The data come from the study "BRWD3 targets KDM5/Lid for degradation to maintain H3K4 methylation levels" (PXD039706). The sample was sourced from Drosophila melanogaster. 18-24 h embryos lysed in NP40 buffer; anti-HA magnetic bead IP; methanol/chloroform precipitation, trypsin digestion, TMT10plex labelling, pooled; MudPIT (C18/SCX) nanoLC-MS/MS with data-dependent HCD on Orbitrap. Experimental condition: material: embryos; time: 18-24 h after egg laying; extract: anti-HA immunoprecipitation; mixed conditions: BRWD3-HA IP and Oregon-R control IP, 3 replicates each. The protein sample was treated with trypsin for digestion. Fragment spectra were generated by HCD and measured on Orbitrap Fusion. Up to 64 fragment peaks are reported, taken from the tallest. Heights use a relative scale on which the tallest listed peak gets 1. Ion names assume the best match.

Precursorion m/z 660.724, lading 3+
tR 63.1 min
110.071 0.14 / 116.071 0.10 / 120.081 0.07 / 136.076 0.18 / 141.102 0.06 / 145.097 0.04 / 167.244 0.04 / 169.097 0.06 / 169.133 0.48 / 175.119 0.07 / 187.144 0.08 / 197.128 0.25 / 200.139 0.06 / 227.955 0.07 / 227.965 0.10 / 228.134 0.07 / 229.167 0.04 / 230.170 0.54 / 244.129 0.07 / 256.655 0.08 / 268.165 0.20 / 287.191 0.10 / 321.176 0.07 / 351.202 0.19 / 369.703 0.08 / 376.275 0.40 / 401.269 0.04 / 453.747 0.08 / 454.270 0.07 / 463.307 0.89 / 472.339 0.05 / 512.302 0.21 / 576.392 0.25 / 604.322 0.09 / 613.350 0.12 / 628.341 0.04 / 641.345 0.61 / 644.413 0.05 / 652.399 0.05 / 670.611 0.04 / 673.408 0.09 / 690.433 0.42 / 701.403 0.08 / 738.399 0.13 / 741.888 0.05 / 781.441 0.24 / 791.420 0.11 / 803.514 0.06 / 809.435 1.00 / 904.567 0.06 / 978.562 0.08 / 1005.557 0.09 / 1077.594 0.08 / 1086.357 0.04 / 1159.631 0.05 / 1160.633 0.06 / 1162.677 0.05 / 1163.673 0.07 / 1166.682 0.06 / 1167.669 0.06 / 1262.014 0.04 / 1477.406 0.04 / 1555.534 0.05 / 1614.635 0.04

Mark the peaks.
141.102 = internal-PA-CO; 169.097 = internal-PA; 169.133 = internal-PV-CO; 197.128 = internal-PV; 200.139 = internal-LN-CO; 228.134 = internal-LN; 230.170 = intact tag; 268.165 = internal-APV; 287.191 = b_1; 376.275 = y_1; 463.307 = y_2; 512.302 = b_3; 576.392 = y_3; 613.350 = a_4; 641.345 = b_4; 673.408 = y_4-NH3; 690.433 = y_4; 738.399 = b_5; 781.441 = a_6; 791.420 = b_6-H2O; 803.514 = y_5; 809.435 = b_6; 904.567 = y_6; 1005.557 = b_8; 1159.631 = b_10-H2O; 1160.633 = b_10-H2O isotope

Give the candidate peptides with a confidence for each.
(+229.16)-GPQEPAPVATLNISK(+229.16), firm

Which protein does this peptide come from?
Titin (clone 1.14, B7Z0I8), residues 2739 to 2753 (not unique: other genes encoding it, 1).

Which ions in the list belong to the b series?
b1, b3, b4, b5, b6 and b8.

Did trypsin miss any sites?
Missed sites: 0.